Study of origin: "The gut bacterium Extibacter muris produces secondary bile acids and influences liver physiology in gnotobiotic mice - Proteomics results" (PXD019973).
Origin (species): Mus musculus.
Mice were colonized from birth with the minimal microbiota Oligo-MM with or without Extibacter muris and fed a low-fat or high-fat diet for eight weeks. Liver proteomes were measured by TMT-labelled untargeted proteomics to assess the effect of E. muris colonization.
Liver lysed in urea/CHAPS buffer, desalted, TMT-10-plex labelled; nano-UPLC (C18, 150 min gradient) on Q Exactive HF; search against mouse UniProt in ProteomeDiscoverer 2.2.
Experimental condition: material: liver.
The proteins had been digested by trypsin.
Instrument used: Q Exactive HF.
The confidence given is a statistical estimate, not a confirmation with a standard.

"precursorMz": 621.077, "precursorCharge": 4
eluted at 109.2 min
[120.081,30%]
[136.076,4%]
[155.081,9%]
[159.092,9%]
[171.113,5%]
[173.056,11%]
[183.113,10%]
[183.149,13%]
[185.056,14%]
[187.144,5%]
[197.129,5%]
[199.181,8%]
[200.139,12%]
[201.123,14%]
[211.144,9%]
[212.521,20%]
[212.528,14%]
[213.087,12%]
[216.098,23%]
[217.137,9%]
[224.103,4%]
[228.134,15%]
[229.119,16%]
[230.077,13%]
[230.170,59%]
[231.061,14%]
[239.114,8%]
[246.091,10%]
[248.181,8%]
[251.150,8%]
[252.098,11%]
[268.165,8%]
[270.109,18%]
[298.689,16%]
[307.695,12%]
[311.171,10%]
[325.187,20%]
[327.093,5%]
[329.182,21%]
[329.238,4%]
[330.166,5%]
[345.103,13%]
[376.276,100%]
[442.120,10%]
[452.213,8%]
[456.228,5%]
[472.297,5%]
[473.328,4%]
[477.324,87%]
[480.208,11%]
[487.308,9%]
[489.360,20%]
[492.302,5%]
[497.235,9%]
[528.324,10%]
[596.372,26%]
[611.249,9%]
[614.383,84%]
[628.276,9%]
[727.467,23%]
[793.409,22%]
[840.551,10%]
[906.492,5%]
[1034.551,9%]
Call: DGPLNMILDDGGDLTNLIHTK(+229.16)
P(correct): 99%
Elemental formula: C104[13C]4H178N27[15N]O36S; Cleavages seen: 10 of 20; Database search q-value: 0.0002; Precursor neutral mass: 2480.279 Da
Marked peaks: 155.08: GP internal, 173.06: b(2), 183.15: PL-CO internal, 200.14: LN-CO internal, 201.12: LD-CO internal, 211.14: PL internal, 216.10: TN internal, 228.13: LN internal, 229.12: LD internal, 230.08: DGG internal, 230.17: tag ion, 231.06: DD internal, 239.11: HT internal, 246.09: NM internal, 251.15: IH internal, 252.10: b(3)-H2O, 268.17: GPL internal, 270.11: b(3), 298.69: y(3)-H2O++, 307.70: y(3)++, 311.17: LTN-H2O internal, 325.19: PLN internal, 329.18: LTN internal, 330.17: DLT internal, 345.10: DDGG internal, 376.28: y(1), 456.23: PLNM internal, 477.32: y(2), 480.21: b(5)-NH3, 497.24: b(5), 528.32: y(7)++, 596.37: y(3)-H2O, 611.25: b(6)-NH3, 614.38: y(3), 628.28: b(6), 727.47: y(4), 840.55: y(5)